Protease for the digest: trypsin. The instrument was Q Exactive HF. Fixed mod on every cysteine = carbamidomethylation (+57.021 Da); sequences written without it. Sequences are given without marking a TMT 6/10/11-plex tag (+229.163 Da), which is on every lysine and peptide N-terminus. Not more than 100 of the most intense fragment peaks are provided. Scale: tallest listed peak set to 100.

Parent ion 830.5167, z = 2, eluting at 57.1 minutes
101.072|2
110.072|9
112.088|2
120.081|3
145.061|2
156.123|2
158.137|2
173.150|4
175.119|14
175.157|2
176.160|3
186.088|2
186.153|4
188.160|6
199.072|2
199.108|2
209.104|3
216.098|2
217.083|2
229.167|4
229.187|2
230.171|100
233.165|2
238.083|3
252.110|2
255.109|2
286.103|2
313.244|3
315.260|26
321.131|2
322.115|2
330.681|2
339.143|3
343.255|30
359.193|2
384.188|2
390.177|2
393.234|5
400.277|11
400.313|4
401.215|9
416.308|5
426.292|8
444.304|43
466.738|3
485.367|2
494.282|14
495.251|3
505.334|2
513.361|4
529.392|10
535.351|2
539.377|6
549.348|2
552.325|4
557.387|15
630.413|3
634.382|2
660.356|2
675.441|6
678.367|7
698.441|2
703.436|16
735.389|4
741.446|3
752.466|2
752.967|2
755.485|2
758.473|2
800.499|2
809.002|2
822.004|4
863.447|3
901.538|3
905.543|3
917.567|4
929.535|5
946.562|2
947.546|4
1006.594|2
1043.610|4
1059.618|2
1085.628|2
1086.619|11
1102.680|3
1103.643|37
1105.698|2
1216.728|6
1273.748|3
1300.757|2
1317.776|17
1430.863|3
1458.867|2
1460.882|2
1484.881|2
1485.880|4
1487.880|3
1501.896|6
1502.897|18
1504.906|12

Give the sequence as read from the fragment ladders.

The neutral mass calculated from the precursor m/z 830.5167 and charge 2+ is 1659.019 Da.

In the y series, reading runs from the C-terminus and begins at water plus a proton (19.018):
y1 175.119: +156.101 = R
y3 401.215: +226.096 = a gap consistent with E + P
y4 758.473: +357.258 = K(+229.16)
y5 905.543: +147.070 = F
y6 1006.594: +101.051 = T
y7 1103.643: +97.049 = P
y8 1216.728: +113.085 = L/I
y9 1317.776: +101.048 = T
Subtract the last y ion from the whole peptide (MH+): 342.25 = L/I with the terminal +229.16

With a proton (1.007) as the starting point, the b ladder from the N-terminus reads:
b1 343.255: +342.248 = L/I with the terminal +229.16
b2 444.304: +101.049 = T
b3 557.387: +113.083 = L/I
b5 755.485: +198.098 = a gap consistent with P + T

The steps fix LTLPTFK[226.096 Da]R, where a mass stands for residues that they leave open. L stands for leucine or isoleucine, which have the same mass.

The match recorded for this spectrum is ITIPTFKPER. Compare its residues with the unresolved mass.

PE weighs 226.095, for the gap of 226.096.
Calculated mass 1659.013 Da; observed 1659.019 Da.

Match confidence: almost certain, 99%
Interpreted peaks: 112.088 = immonium R-NH3, 120.081 = immonium F, 175.119 = y1, 199.108 = int PT, 230.171 = cleaved tag, 315.260 = a1, 343.255 = b1, 384.188 = y3-NH3, 401.215 = y3, 416.308 = a2, 426.292 = b2-H2O, 444.304 = b2, 505.334 = int FK, 529.392 = a3, 539.377 = b3-H2O, 552.325 = y7++, 557.387 = b3, 630.413 = b7++, 703.436 = int PTFK, 741.446 = y4-NH3, 755.485 = b5, 758.473 = y4, 822.004 = prec-NH3++, 905.543 = y5, 929.535 = int PTFKPE, 1006.594 = y6, 1085.628 = y7-H2O, 1086.619 = y7-NH3, 1103.643 = y7, 1216.728 = y8, 1300.757 = y9-NH3, 1317.776 = y9